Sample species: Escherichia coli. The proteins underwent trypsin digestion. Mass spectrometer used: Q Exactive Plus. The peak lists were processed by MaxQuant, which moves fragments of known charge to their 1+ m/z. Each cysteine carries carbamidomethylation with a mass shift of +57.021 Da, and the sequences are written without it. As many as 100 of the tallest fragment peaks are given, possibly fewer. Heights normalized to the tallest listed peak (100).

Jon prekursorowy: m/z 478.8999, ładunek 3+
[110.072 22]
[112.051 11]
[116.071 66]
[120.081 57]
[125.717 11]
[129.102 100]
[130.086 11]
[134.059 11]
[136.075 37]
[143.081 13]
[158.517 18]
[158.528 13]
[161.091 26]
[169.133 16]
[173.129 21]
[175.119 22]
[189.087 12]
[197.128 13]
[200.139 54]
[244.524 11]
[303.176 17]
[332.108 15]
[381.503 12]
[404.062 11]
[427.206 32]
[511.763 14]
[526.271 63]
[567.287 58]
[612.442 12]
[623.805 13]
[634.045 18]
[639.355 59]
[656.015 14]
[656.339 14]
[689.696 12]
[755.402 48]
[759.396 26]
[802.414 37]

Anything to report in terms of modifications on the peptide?
No, there is none to report.

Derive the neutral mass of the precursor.
1433.678 Da, i.e. (m/z − 1.00728) × 3.

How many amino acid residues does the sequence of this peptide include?
Length: 12 residues.

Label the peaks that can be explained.
526.271: y4, 639.355: y5, 802.414: y6, 136.075: Y immonium, 427.206: y3, 161.091: a2, 110.072: H immonium, 175.119: y1, 332.108: int(TDD), 623.805: y10^2, 189.087: b2

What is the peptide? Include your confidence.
{"STTDDLYLVHDR": "99%"}

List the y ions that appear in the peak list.
y1, y3, y4, y5, y6 and y10.

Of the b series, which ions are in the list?
b2.